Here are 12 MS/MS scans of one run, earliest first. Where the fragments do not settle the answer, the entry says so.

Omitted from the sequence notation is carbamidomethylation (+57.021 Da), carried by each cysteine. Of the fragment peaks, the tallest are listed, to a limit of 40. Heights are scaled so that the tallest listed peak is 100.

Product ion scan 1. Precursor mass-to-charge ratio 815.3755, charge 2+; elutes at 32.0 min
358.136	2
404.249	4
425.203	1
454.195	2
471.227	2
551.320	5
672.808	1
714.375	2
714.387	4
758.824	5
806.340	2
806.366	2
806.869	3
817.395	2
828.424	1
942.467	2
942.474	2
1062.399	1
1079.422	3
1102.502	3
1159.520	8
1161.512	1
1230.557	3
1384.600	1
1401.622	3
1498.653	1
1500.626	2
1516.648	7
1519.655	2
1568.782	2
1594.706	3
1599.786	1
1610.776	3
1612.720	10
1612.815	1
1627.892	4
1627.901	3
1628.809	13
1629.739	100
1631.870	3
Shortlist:
1) IN(deam)GNAGCNNYFGTVK (confidence 99%)
Peak labels: y4 404.25, y5 551.32, y6 714.39, y7 828.42, y8 942.47, y9 1102.50, y10 1159.52, y11 1230.56, y12++ 672.81, y13 1401.62, y14 1516.65, y14++ 758.82, b10 1079.42, y13-NH3 1384.60, y14-H2O 1498.65, b5-NH3 454.20, b10-NH3 1062.40, precursor-H2O++ 806.37, precursor 1629.74, internal N(deam)GNA 358.14, precursor-H2O++ isotope 806.87

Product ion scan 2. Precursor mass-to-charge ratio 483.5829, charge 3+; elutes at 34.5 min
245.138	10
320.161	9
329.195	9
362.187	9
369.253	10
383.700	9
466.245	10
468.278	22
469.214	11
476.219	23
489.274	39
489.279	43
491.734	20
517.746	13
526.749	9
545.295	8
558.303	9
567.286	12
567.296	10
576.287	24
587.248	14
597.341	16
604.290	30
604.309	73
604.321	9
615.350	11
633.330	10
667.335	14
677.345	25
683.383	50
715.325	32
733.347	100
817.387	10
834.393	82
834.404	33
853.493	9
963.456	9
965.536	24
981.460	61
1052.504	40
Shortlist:
1) PSIVAFTEDGERK (confidence 99%)
Peak labels: y4 489.28, y4++ 245.14, y5 604.31, y6 733.35, y7 834.39, y8 981.46, y9 1052.50, y9++ 526.75, y10++ 576.29, b5 468.28, b6 615.35, y6-H2O 715.33, y8-H2O 963.46, y9-H2O++ 517.75, y10-H2O++ 567.29, y12-H2O++ 667.34, b6-H2O 597.34, internal AFT 320.16

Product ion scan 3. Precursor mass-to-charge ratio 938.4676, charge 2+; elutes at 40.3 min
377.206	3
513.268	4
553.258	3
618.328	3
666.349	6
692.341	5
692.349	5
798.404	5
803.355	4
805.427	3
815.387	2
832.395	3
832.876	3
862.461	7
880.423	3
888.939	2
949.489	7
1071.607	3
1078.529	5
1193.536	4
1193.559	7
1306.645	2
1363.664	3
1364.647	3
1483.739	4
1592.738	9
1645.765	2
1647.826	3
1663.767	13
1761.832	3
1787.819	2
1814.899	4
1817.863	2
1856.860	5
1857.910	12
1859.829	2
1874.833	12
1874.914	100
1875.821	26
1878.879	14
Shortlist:
1) VLANDGLDQ(deam)SGIDSLTEK (confidence 99%)
Peak labels: y3 377.21, y6 692.35, y7 805.43, y8 862.46, y9 949.49, y10 1078.53, y11 1193.56, y12 1306.65, y13 1363.66, y15 1592.74, y16 1663.77, y16++ 832.40, y17++ 888.94, b5 513.27, b8 798.40, y16-H2O 1645.77, y17-NH3++ 880.42, b6-NH3 553.26, b7-NH3 666.35

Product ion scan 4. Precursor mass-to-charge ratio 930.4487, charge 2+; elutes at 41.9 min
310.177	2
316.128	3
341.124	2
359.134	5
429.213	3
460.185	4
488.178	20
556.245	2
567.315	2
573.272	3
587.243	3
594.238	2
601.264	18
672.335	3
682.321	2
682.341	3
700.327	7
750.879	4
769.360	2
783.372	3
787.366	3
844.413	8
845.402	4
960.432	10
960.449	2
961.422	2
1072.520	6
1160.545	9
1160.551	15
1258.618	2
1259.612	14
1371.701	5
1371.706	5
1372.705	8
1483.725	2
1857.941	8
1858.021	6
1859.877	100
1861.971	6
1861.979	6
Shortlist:
1) GDWEIVSIDYDKQ(deam)YK (confidence 95%)
Peak labels: y2 310.18, y4 567.32, y5 682.34, y6 845.40, y7 960.43, y9 1160.55, y10 1259.61, y11 1372.71, y13++ 844.41, b3 359.13, b4 488.18, b5 601.26, b6 700.33, b7 787.37, y12-H2O 1483.73, b3-H2O 341.12, b6-H2O 682.32, b7-H2O 769.36, a4 460.19, a6 672.34, precursor 1859.88, internal WEI 429.21

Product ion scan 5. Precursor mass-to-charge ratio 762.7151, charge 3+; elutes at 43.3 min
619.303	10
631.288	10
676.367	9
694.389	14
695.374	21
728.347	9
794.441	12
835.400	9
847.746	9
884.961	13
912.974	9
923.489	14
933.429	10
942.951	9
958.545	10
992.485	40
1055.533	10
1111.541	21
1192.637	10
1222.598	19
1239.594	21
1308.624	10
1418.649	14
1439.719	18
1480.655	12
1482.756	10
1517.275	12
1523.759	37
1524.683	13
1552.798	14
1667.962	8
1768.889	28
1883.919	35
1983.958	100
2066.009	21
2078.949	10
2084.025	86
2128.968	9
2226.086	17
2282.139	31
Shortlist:
1) TTVTDNTLSLQGMEVSMTTKK as its M+1 isotope (confidence 70%)
Peak labels: y6 695.37, y7 794.44, y8 923.49, y10 1111.54, y11 1239.59, y13 1439.72, y14 1552.80, y18 1983.96, y18++ 992.49, y19-NH3 2066.01

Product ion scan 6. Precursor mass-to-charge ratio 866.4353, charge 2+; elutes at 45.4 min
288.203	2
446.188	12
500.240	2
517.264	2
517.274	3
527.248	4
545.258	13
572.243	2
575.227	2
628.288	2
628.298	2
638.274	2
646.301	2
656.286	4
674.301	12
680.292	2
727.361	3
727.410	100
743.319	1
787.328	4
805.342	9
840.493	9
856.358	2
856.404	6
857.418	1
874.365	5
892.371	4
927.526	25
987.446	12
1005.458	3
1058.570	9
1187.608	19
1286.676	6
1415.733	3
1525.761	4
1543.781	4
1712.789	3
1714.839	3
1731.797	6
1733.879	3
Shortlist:
1) TSQQ(deam)VEMSIPINDLR (confidence 75%)
2) TSQ(deam)QVEMSIPINDLR (confidence 20%)
Peak labels, assuming the first: y2 288.20, y4 517.27, y6 727.41, y7 840.49, y8 927.53, y9 1058.57, y10 1187.61, y11 1286.68, y12 1415.73, y13 1543.78, b4 446.19, b5 545.26, b6 674.30, b7 805.34, b8 892.37, b9 1005.46, y13-H2O 1525.76, b5-H2O 527.25, b6-H2O 656.29, b7-H2O 787.33, b8-H2O 874.37, b9-H2O 987.45, a5 517.26, a6 646.30

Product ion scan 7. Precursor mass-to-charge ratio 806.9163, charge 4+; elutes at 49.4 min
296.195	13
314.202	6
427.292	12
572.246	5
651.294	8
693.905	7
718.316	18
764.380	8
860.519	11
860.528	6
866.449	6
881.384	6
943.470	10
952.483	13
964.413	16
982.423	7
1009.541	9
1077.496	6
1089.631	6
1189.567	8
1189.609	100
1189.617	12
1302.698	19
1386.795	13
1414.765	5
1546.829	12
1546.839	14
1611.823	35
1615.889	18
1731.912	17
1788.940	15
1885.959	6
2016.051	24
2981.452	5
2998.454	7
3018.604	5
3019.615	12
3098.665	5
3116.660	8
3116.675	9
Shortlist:
1) LIPNNYTGAYTLN(deam)GGGACPSLTQPIKFEVK (confidence 80%)
Peak labels: y7 860.53, y9 1089.63, y12 1386.80, y12++ 693.91, y13 1546.83, y16 1731.91, y16++ 866.45, y17 1788.94, y18++ 952.48, y28 2998.45, y18-H2O 1885.96, y18-H2O++ 943.47, y28-NH3 2981.45

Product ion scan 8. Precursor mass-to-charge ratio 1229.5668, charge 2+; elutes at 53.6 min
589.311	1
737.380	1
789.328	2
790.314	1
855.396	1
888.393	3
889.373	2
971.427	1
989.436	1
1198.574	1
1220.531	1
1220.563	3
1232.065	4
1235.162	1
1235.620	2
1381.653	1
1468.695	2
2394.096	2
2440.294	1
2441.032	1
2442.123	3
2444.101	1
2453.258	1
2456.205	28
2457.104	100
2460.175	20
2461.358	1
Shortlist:
1) AGGM(ox)GDQGVVTSPDAFSQFWNAAK as its M+1 isotope (confidence 60%)
Peak labels: y5 589.31, y12 1381.65, y13 1468.70, b9 789.33, b10 888.39, b11 989.44, b11-H2O 971.43, precursor-NH3++ 1220.53

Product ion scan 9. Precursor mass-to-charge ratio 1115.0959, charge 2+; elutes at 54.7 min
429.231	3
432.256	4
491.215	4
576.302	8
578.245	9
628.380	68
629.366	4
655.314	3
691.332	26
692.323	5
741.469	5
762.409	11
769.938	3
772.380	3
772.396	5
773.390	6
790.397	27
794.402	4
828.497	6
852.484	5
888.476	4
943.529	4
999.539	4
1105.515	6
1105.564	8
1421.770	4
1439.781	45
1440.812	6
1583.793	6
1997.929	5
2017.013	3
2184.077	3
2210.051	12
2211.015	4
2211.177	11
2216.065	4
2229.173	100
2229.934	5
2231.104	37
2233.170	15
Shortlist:
1) LVSEFDVPLNTAN(deam)SIPVVTGR (confidence 95%)
Peak labels: y4 432.26, y6 628.38, y7 741.47, y8 828.50, y9 943.53, y14 1439.78, y15++ 769.94, y19 2017.01, b4 429.23, b5 576.30, b6 691.33, b7 790.40, y14-H2O 1421.77, b7-H2O 772.38, b15-H2O 1583.79, a7 762.41, precursor 2229.17, internal EFDV 491.22

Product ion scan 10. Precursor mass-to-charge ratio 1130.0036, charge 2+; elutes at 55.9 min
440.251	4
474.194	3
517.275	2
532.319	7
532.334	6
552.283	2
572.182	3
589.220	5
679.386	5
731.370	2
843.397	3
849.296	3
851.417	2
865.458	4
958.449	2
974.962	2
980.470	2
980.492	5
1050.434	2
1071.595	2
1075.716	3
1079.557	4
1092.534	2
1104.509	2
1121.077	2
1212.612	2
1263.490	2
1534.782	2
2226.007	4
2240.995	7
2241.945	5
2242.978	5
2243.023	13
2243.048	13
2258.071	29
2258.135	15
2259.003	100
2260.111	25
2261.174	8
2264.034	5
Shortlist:
1) TSNGNN(deam)GSDANFVDADFPLFR (confidence 85%)
Peak labels: y4 532.32, y5 679.39, y7 865.46, y8 980.49, y9 1079.56, b5 474.19, b6 589.22, precursor 2259.00

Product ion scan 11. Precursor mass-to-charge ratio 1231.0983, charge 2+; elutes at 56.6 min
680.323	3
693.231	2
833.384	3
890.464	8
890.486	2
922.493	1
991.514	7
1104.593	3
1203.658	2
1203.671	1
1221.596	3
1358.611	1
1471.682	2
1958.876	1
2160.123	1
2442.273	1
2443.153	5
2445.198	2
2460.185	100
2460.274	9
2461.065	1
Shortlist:
1) DAGLNPIQIDEVTNFPEM(ox)LDGR as its M+1 isotope (confidence 60%)
Peak labels: y7 833.38, b9 922.49, precursor-H2O++ 1221.60, precursor 2460.19

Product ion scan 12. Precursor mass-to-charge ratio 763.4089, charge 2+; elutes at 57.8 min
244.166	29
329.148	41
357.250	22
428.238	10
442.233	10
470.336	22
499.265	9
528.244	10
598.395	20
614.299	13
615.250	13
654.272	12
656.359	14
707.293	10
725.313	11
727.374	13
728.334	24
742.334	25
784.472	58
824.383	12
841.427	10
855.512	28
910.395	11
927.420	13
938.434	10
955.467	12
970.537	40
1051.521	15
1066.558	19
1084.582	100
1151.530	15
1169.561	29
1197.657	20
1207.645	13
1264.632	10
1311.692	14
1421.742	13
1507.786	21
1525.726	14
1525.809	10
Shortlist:
1) DVNLNN(deam)AWQLIPK (confidence 95%)
Peak labels: y2 244.17, y3 357.25, y4 470.34, y5 598.40, y6 784.47, y7 855.51, y8 970.54, y9 1084.58, y10 1197.66, y11 1311.69, y11++ 656.36, b3 329.15, b4 442.23, b7 742.33, b10 1169.56, b6-NH3 654.27, b7-NH3 725.31, b8-H2O 910.40, b10-H2O 1151.53, b11-H2O 1264.63, precursor 1525.81, internal AWQL 499.27

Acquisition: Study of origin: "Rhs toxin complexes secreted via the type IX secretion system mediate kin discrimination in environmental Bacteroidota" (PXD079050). Sample source (organism): Chryseobacterium nematophagum. The sample: material: culture supernatant (secreted proteins); time: overnight culture; extract: TCA precipitation. Digestion: trypsin. Tandem mass spectra were obtained on timsTOF HT.